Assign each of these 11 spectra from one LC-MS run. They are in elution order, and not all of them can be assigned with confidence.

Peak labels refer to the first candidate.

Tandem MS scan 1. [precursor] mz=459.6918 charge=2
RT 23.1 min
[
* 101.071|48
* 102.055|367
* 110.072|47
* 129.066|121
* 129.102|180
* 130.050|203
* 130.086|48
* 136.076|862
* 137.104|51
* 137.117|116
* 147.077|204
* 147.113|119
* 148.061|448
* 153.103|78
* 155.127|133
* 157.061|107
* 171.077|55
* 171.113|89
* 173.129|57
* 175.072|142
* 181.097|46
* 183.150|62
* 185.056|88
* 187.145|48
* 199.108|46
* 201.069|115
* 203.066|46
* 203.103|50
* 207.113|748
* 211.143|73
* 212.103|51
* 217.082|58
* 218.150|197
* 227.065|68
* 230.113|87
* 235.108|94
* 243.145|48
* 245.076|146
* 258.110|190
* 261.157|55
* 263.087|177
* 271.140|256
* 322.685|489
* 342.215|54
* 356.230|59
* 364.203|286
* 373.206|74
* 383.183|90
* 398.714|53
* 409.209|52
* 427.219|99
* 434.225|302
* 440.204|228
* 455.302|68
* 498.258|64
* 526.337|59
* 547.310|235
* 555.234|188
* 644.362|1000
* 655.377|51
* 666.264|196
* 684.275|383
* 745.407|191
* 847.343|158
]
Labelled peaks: 155.127 = y1 +K[+8.0142], 383.183 = y2 +C[+125.0477], 440.204 = y3 +G, 555.234 = y4 +D, 684.275 = y5 +E, 847.343 = y6 +Y, 235.108 = b2 +AY, 137.117 = y1-H2O, 666.264 = y5-H2O, 207.113 = a2, 102.055 = Imm-E, 136.076 = Imm-Y
Best match: AYEDGC[+125.0477]K[+8.0142]
Estimated confidence: strong

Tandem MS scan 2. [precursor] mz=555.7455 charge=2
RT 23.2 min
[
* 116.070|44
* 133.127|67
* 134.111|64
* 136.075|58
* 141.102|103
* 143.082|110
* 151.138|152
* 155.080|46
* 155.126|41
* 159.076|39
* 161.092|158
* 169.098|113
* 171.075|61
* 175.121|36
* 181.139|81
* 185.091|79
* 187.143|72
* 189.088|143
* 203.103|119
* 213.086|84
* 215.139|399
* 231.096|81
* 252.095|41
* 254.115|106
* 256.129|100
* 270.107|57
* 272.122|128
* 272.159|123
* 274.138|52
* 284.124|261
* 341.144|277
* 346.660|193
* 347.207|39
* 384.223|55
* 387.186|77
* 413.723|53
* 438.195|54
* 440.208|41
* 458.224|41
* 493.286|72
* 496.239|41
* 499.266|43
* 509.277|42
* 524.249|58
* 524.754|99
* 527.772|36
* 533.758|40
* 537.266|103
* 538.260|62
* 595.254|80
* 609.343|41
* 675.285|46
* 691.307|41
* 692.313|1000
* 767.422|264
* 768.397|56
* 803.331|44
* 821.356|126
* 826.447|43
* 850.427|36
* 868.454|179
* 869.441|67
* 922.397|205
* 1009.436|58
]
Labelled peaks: 181.139 = y1 +R[+6.0201], 595.254 = y4 +GC[+125.0477]E, 692.313 = y5 +P, 346.660 = y5^2+, 821.356 = y6 +E, 922.397 = y7 +T, 1009.436 = y8 +S, 189.088 = b2 +TS, 675.285 = y5-NH3, 171.075 = b2-H2O, 272.122 = b3-H2O, 161.092 = a2, 284.124 = int(EPG)
Best match: TSTEPGC[+125.0477]ER[+6.0201]
Estimated confidence: strong

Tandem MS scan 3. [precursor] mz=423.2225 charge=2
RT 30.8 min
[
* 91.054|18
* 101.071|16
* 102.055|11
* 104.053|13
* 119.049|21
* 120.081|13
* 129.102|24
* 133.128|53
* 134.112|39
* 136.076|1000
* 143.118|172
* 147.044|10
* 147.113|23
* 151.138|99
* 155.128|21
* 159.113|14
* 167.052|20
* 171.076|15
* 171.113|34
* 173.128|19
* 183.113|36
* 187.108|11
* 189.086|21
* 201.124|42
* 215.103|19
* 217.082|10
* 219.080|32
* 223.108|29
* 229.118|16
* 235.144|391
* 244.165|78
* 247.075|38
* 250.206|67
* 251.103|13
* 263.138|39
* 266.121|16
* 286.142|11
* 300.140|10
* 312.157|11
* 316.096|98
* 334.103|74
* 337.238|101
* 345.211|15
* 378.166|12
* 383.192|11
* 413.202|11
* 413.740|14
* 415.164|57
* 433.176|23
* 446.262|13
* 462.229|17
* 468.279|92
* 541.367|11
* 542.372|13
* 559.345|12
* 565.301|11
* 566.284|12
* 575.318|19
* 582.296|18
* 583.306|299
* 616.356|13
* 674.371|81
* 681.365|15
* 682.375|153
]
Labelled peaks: 151.138 = y1 +K(+4), 250.206 = y2 +V, 337.238 = y3 +S, 468.279 = y4 +M, 583.306 = y5 +D, 682.375 = y6 +V, 263.138 = b2 +YV, 378.166 = b3 +D, 133.128 = y1-H2O, 134.112 = y1-NH3, 565.301 = y5-H2O, 566.284 = y5-NH3, 235.144 = a2, 159.113 = int(SV-CO), 187.108 = int(SV), 215.103 = int(VD), 219.080 = int(MS), 247.075 = int(DM), 433.176 = int(VDMS), 104.053 = Imm-M, 136.076 = Imm-Y
Best match: YVDMSVK(+4)
Estimated confidence: very strong
Formula: C37H56[2H]4N8O12S; Calculated mass: 844.4302 Da

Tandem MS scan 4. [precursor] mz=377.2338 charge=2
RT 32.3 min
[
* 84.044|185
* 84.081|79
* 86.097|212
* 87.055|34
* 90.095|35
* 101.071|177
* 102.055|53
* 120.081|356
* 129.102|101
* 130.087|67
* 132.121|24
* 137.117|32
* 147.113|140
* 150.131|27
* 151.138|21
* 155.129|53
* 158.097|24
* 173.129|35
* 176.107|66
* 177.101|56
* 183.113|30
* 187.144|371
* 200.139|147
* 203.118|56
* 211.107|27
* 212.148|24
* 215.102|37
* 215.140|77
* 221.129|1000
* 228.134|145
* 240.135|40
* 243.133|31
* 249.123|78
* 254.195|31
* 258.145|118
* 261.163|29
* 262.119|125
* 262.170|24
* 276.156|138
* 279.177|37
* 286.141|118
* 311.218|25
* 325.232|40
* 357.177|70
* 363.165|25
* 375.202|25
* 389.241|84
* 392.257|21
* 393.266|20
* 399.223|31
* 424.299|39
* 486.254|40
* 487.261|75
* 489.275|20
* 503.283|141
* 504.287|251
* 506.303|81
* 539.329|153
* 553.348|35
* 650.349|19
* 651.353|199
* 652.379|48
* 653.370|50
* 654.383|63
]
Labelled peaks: 155.129 = y1 +K(+8), 254.195 = y2 +V, 325.232 = y3 +A, 424.299 = y4 +V, 539.329 = y5 +D, 215.140 = b2 +TL, 137.117 = y1-H2O, 261.163 = y5-H2O^2+, 187.144 = a2, 86.097 = Imm-L/I
Best match: TLDVAVK(+8)
Estimated confidence: moderate

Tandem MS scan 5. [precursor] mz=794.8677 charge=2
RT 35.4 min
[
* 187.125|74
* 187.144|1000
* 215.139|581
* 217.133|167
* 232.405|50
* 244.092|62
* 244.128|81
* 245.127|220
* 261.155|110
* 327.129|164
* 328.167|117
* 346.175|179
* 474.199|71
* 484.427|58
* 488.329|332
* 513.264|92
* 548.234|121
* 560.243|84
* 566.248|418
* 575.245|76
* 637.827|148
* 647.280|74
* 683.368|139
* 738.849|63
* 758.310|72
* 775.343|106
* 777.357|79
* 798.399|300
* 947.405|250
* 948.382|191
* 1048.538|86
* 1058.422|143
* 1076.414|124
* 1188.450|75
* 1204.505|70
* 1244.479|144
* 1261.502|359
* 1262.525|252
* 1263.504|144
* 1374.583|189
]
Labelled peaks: 261.155 = y2 +NK, 560.243 = y4 +C[+125.0477]A, 647.280 = y5 +S, 775.343 = y6 +Q, 947.405 = y8 +GD, 474.199 = y8^2+, 1076.414 = y9 +Q[+0.9840], 1204.505 = y10 +Q, 1261.502 = y11 +G, 1374.583 = y12 +I, 215.139 = b2 +TI, 244.128 = y2-NH3, 758.310 = y6-NH3, 1058.422 = y9-H2O, 1244.479 = y11-NH3, 187.144 = a2, 244.092 = int(DQ)
Best match: TIIGQQ[+0.9840]GDQSC[+125.0477]ANK
Estimated confidence: weak
Close rivals: TIIGQQGDQ[+0.9840]SC[+125.0477]ANK - very weak

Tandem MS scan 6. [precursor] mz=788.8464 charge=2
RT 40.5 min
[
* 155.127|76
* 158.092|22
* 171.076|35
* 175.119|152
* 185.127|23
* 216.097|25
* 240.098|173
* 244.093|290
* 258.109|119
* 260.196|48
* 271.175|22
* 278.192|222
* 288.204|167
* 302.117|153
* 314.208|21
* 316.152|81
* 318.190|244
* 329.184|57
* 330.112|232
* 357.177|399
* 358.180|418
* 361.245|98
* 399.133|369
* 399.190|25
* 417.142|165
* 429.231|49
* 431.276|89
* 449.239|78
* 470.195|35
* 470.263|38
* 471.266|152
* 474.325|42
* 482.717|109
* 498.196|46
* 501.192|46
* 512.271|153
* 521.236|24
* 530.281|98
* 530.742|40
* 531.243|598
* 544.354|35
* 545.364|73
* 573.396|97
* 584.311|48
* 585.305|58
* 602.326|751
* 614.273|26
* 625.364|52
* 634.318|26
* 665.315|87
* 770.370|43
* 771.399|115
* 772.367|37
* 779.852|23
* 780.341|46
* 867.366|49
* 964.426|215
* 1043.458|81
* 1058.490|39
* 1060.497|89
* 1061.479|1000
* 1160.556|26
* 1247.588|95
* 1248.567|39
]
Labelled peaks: 185.127 = y1 +R[+10.0083], 449.239 = y3 +TY, 665.315 = y5 +TD, 780.341 = y6 +D, 867.366 = y7 +S, 964.426 = y8 +P, 482.717 = y8^2+, 1061.479 = y9 +P, 531.243 = y9^2+, 1160.556 = y10 +V, 1247.588 = y11 +S, 330.112 = b2 +TC[+125.0477], 417.142 = b3 +S, 399.133 = b3-H2O, 302.117 = a2
Best match: TC[+125.0477]SVPPSDTDTYR[+10.0083]
Estimated confidence: strong

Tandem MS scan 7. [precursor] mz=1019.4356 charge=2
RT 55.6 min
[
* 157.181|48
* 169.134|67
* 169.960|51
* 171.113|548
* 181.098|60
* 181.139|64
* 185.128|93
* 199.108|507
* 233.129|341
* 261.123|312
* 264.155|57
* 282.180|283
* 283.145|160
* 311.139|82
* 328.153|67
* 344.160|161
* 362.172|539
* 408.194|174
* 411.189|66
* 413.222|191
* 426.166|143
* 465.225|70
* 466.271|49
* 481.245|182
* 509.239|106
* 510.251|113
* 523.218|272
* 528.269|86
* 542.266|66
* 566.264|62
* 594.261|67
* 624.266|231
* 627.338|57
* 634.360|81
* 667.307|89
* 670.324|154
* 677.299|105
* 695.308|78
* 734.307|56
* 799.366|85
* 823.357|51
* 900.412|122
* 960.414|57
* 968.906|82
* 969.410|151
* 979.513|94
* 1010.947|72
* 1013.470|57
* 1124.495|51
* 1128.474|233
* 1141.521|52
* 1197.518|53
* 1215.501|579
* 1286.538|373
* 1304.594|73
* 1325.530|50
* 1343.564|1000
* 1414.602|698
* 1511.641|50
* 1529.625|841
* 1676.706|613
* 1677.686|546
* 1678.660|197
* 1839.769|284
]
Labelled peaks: 185.128 = y1 +R[+10.0083], 282.180 = y2 +P, 413.222 = y3 +M, 542.266 = y4 +E, 670.324 = y5 +Q, 799.366 = y6 +E, 900.412 = y7 +T, 1128.474 = y8 +C[+125.0477], 1215.501 = y9 +S, 1286.538 = y10 +A, 1343.564 = y11 +G, 1414.602 = y12 +A, 1529.625 = y13 +D, 1676.706 = y14 +F, 1839.769 = y15 +Y, 968.906 = y16^2+ +P, 199.108 = b2 +TP, 362.172 = b3 +Y, 509.239 = b4 +F, 624.266 = b5 +D, 695.308 = b6 +A, 823.357 = b8 +GA, 181.098 = b2-H2O, 344.160 = b3-H2O, 677.299 = b6-H2O, 734.307 = b7-H2O, 171.113 = a2, 481.245 = a4, 667.307 = a6, 233.129 = int(PY-CO), 261.123 = int(PY), 283.145 = int(YF-CO), 311.139 = int(YF), 408.194 = int(PYF), 426.166 = int(YFD), 523.218 = int(PYFD), 594.261 = int(PYFDA), 969.410 = y16^2+ M+1
Best match: TPYFDAGASC[+125.0477]TEQEMPR[+10.0083]
Estimated confidence: strong

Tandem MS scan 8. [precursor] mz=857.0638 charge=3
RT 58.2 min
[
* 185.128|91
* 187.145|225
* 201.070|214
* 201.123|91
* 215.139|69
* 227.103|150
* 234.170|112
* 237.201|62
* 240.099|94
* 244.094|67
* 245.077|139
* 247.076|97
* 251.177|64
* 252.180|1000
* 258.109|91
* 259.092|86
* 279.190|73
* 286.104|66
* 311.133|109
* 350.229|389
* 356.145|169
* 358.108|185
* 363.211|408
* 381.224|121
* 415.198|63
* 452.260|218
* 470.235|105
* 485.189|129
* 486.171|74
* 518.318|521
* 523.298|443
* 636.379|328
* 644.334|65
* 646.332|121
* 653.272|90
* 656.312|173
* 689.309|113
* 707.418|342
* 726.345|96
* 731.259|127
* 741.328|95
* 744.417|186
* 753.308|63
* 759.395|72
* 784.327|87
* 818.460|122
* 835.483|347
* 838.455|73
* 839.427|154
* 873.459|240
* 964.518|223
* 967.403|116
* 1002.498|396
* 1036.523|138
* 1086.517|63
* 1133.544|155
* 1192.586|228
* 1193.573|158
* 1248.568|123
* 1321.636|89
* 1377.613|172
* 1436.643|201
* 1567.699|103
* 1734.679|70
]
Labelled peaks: 252.180 = y2 +PK[+8.0142], 381.224 = y3 +E, 452.260 = y4 +A, 523.298 = y5 +A, 636.379 = y6 +L, 707.418 = y7 +A, 835.483 = y8 +Q, 964.518 = y9 +E, 1192.586 = y10 +C[+125.0477], 1321.636 = y11 +E, 1436.643 = y12 +D, 1567.699 = y13 +M, 279.190 = b3 +K[+8.0142]AA, 350.229 = b4 +A, 518.318 = b6 +PA, 744.417 = b8 +PE, 873.459 = b9 +E, 1002.498 = b10 +E, 1133.544 = b11 +M, 1248.568 = b12 +D, 1377.613 = b13 +E, 689.309 = b13^2+, 967.403 = b17^2+, 234.170 = y2-H2O, 363.211 = y3-H2O, 818.460 = y8-NH3, 215.139 = b5-H2O^2+, 185.128 = int(AL), 227.103 = int(PE), 240.099 = int(EQ-H2O), 245.077 = int(DE), 247.076 = int(MD), 258.109 = int(EQ), 259.092 = int(EE), 356.145 = int(PEE), 358.108 = int(EC[+125.0477]), 485.189 = int(PEEE), 731.259 = int(PEEEMD)
Best match: K[+8.0142]AAAPAPEEEMDEC[+125.0477]EQALAAEPK[+8.0142]
Estimated confidence: strong

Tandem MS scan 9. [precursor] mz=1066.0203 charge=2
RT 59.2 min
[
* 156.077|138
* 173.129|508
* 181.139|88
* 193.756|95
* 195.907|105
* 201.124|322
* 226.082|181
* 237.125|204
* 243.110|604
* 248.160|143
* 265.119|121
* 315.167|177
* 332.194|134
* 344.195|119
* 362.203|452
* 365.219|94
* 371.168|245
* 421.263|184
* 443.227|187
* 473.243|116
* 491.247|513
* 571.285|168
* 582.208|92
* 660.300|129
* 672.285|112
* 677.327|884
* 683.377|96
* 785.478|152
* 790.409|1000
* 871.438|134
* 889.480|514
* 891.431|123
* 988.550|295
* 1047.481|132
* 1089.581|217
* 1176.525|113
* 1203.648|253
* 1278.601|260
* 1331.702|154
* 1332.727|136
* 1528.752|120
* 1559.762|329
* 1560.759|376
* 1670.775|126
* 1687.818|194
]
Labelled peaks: 248.160 = y2 +TK, 362.203 = y3 +N, 491.247 = y4 +E, 677.327 = y5 +W, 790.409 = y6 +L, 889.480 = y7 +V, 988.550 = y8 +V, 1203.648 = y10 +NT, 1331.702 = y11 +Q, 1559.762 = y12 +C[+125.0477], 1687.818 = y13 +Q, 201.124 = b2 +TV, 315.167 = b3 +N, 443.227 = b4 +Q, 571.285 = b5 +Q, 344.195 = y3-H2O, 473.243 = y4-H2O, 660.300 = y5-NH3, 1670.775 = y13-NH3, 173.129 = a2, 243.110 = int(NQ), 371.168 = int(NQQ), 1560.759 = y12 M+1
Best match: TVNQQC[+125.0477]QNTVVLWENTK isolated at M+1
Estimated confidence: strong

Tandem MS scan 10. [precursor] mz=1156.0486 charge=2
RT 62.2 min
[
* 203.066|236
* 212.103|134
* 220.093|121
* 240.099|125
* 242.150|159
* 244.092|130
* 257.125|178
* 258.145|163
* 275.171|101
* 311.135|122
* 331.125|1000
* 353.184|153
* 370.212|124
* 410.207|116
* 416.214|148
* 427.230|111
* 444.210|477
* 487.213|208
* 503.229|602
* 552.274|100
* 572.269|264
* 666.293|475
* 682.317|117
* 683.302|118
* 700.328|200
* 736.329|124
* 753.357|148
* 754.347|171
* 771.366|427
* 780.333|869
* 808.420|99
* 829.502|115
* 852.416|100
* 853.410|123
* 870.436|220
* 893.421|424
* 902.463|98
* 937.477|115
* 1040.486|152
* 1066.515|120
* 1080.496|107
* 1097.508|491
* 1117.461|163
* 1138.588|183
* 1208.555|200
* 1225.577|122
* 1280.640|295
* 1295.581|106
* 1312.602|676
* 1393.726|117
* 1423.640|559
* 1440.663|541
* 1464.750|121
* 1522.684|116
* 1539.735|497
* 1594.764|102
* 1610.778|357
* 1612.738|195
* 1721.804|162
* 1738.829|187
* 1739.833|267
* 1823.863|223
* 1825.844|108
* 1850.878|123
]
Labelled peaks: 275.171 = y2 +QK, 503.229 = y3 +C[+125.0477], 666.293 = y4 +Y, 780.333 = y5 +N, 893.421 = y6 +I, 1040.486 = y7 +F, 1097.508 = y8 +G, 1225.577 = y9 +Q, 1312.602 = y10 +S, 1440.663 = y11 +Q, 1539.735 = y12 +V, 1610.778 = y13 +A, 1738.829 = y14 +Q, 203.066 = b2 +SD, 331.125 = b3 +Q, 444.210 = b4 +L, 572.269 = b5 +Q, 700.328 = b6 +Q, 771.366 = b7 +A, 870.436 = b8 +V, 258.145 = y2-NH3, 1080.496 = y8-NH3, 1208.555 = y9-NH3, 1295.581 = y10-NH3, 1423.640 = y11-NH3, 1721.804 = y14-NH3, 682.317 = b6-H2O, 683.302 = b6-NH3, 753.357 = b7-H2O, 754.347 = b7-NH3, 852.416 = b8-H2O, 853.410 = b8-NH3, 416.214 = a4, 242.150 = int(QL), 244.092 = int(DQ), 257.125 = int(QQ), 370.212 = int(QLQ), 427.230 = int(QQAV), 1739.833 = y14 M+1
Best match: SDQLQQAVQSQGFINYC[+125.0477]QK isolated at M+1
Estimated confidence: strong

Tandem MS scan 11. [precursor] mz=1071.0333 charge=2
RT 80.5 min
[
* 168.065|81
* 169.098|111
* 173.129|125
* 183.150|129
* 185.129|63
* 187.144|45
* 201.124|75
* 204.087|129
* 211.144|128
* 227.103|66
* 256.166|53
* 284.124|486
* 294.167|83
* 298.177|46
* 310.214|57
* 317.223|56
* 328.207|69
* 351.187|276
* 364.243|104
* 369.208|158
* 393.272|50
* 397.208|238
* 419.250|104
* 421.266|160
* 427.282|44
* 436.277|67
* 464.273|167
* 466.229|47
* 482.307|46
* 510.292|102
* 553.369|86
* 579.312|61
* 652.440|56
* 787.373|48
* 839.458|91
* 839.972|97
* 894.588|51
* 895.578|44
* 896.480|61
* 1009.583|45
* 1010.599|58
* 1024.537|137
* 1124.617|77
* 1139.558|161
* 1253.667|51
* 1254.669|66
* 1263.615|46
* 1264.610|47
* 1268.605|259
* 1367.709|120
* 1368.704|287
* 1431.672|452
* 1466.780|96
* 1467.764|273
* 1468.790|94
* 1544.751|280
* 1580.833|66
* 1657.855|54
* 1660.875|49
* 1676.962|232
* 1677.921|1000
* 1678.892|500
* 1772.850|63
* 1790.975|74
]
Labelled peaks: 328.207 = y2 +FR[+6.0201], 427.282 = y3 +V, 896.480 = y6 +QC[+125.0477]L, 1024.537 = y7 +Q, 1139.558 = y8 +D, 1268.605 = y9 +E, 1431.672 = y10 +Y, 1544.751 = y11 +L, 1657.855 = y12 +I, 1772.850 = y13 +D, 201.124 = b2 +SL, 298.177 = b3 +P, 369.208 = b4 +A, 466.229 = b5-H2O, 579.312 = b6-H2O, 173.129 = a2, 284.124 = int(PAD), 397.208 = int(LPAD), 510.292 = int(PADIL)
Best match: SLPADILYEDQQC[+125.0477]LVFR[+6.0201]
Estimated confidence: strong

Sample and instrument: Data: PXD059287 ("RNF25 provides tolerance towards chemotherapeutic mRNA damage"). Material from Homo sapiens was analysed. Protease used: trypsin. Instrument: Q Exactive Plus (fragmentation by HCD).